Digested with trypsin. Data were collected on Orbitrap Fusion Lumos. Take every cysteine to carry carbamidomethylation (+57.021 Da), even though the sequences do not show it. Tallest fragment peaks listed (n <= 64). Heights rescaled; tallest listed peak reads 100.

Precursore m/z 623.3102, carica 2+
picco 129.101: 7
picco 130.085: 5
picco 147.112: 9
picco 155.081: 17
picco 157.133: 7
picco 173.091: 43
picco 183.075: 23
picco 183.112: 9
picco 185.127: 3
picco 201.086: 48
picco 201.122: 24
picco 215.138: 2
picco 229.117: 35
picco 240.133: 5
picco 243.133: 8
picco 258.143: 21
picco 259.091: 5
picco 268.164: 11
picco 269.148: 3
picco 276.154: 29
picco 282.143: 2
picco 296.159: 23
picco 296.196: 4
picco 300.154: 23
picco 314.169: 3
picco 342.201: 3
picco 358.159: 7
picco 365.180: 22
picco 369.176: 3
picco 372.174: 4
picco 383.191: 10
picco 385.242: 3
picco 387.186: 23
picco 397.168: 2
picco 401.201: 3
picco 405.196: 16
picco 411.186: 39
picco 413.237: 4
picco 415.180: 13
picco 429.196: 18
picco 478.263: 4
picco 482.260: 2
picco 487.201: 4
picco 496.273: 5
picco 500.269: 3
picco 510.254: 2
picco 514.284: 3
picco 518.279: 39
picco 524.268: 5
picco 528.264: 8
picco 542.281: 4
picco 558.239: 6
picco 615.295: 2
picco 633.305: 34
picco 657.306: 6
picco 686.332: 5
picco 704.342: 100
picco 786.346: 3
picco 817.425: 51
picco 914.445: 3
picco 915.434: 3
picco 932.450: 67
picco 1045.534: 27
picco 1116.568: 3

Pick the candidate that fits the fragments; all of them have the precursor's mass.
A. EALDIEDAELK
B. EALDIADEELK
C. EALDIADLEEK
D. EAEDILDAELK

Best fit: C

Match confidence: 99%
Assigned peaks: 129.10: y1-H2O; 130.09: y1-NH3; 147.11: y1; 157.13: int(AL-CO); 173.09: a2; 183.08: b2-H2O; 185.13: int(AL); 201.09: b2; 201.12: int(LD-CO); 215.14: int(LE-CO); 229.12: int(LD); 243.13: int(LE); 258.14: y2-H2O; 259.09: int(EE); 276.15: y2; 296.16: b3-H2O; 300.15: int(ALD); 314.17: b3; 342.20: int(LDI); 358.16: int(DLE); 372.17: int(LEE); 387.19: y3-H2O; 401.20: a4; 405.20: y3; 411.19: b4-H2O; 413.24: int(ALDI); 415.18: int(DIAD); 429.20: b4; 487.20: int(DLEE); 500.27: y4-H2O; 514.28: a5; 518.28: y4; 524.27: b5-H2O; 542.28: b5; 615.30: y5-H2O; 633.31: y5; 686.33: y6-H2O; 704.34: y6; 817.43: y7; 914.45: y8-H2O; 915.43: y8-NH3; 932.45: y8; 1045.53: y9; 1116.57: y10